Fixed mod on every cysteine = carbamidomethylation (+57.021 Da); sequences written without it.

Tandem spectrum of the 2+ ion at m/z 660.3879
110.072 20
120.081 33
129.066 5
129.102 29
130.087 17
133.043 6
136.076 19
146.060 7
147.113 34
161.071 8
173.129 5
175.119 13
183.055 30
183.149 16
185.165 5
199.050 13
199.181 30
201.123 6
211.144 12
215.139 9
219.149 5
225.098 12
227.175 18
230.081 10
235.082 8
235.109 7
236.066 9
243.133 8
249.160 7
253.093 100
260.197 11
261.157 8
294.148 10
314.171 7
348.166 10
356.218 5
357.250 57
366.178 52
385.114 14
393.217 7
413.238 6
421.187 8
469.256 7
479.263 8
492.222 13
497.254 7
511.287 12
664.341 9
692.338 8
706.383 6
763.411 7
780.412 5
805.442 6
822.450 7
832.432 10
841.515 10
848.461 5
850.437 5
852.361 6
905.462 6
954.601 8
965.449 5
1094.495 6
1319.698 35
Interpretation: DHLLGQVSIPLK
ID confidence: 99%
PTMs: none
Calculated monoisotopic mass: 1318.7609 Da
Bonds covered: 9 of 11
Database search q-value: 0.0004
Order not fixed by the main ion series: D1-H2, G5-Q6
Peak identities:
110.072 immonium H
129.102 y1-18
130.087 y1-17
147.113 y1
173.129 int. SI-28
183.149 int. IP-28
199.181 int. LL-28
201.123 int. SI
211.144 int. IP
225.098 a2
227.175 int. LL
235.082 b2-18
253.093 b2
260.197 y2
348.166 b3-18
357.250 y3
366.178 b3
479.263 b4
664.341 b6
763.411 b7
822.450 a8
832.432 b8-18
841.515 y8
850.437 b8
954.601 y9

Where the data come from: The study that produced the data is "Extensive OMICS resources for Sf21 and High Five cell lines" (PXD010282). The study covers Spodoptera frugiperda and Trichoplusia ni. Proteolytic enzyme: trypsin. The software merged each recognised isotope cluster into one peak at charge 1.